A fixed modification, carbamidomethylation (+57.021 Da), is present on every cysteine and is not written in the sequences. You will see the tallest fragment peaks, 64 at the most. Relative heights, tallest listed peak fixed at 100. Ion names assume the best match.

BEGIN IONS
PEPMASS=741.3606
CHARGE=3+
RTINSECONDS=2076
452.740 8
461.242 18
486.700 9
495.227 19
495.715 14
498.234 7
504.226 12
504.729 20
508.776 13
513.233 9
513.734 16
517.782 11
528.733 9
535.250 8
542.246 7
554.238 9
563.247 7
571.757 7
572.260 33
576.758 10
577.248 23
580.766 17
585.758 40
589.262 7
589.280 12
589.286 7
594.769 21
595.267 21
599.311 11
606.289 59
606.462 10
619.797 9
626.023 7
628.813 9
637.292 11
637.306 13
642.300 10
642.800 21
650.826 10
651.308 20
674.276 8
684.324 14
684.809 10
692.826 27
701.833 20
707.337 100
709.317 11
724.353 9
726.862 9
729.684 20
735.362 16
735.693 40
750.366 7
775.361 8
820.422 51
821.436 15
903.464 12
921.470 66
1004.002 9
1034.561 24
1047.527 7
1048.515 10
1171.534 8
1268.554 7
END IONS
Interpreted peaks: {"606.29": "y5", "707.34": "y6 +T", "820.42": "y7 +L", "921.47": "y8 +T", "461.24": "y8^2+", "1034.56": "y9 +L", "517.78": "y9^2+", "599.31": "y10^2+ +Y", "1004.00": "y18^2+", "1047.53": "y19^2+ +S", "709.32": "b6", "513.23": "b10^2+", "594.77": "b11^2+ +Y", "651.31": "b12^2+ +L", "701.83": "b13^2+ +T", "589.26": "y5-NH3", "903.46": "y8-H2O", "508.78": "y9-H2O^2+", "504.23": "b10-H2O^2+", "504.73": "b10-NH3^2+", "585.76": "b11-H2O^2+", "642.30": "b12-H2O^2+", "642.80": "b12-NH3^2+", "692.83": "b13-H2O^2+", "735.36": "p-H2O^3+", "735.69": "p-NH3^3+", "595.27": "b11^2+ isotope"}
Peptide: QSN[+0.9840]SKYAASSYLTLTGSEWK, likely; alternatively Q[+0.9840]SNSKYAASSYLTLTGSEWK, unlikely
The doubt is over which residue is modified.
Observed mass: 2221.060 Da

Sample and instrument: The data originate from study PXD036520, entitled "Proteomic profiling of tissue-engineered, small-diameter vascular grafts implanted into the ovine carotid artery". The sample was sourced from Ovis aries. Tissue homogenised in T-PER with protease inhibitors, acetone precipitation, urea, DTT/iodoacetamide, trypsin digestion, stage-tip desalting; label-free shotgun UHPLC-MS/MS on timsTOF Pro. Enzyme: trypsin. Spectra were acquired on timsTOF Pro.